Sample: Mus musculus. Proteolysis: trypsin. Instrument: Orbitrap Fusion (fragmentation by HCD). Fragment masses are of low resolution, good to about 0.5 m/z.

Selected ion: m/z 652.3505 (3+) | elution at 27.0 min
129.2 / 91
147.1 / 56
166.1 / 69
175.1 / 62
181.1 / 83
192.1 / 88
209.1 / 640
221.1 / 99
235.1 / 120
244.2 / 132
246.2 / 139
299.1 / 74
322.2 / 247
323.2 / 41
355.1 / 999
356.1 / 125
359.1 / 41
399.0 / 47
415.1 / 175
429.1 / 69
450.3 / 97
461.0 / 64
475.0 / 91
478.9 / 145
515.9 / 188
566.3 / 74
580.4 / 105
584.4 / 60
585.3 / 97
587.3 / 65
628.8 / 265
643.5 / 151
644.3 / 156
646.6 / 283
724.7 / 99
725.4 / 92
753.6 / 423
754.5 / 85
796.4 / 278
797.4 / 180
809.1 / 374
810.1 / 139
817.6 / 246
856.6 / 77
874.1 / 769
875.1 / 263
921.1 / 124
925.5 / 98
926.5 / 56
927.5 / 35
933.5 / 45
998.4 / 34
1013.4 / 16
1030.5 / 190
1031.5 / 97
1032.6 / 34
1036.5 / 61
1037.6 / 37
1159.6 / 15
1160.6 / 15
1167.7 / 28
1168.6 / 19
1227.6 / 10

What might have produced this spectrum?
1. AHLQGPLAHPHPNPIEAR (99%)

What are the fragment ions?
y16 2+ = 874.1, b2 = 209.1, y14 2+ = 753.6, prec-H2O 3+ = 646.6, y7 = 796.4, b12 2+ or y17 3+ = 628.8, b3 = 322.2, y15 2+ = 817.6, y9 = 1030.5, y9 2+ = 515.9, y7 M+1 = 797.4, y2 = 246.2, b11 2+ = 580.4, b9 = 925.5, y9 M+1 = 1031.5, y5 = 585.3, b4 = 450.3, a2 = 181.1, b6-NH3 = 587.3, y1 = 175.1, y10 2+ = 584.4, b9 M+1 = 926.5, y7 2+ = 399.0, y8 = 933.5, b7 2+ = 359.1, y10 = 1167.7, y10 M+1 = 1168.6, b11 = 1159.6

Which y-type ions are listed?
y1, y2, y5, y7, y8, y9, y10, y14, y15 and y16.

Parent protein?
WD repeat and FYVE domain-containing protein 3 (Wdfy3, Q6VNB8), residues 3340 to 3357.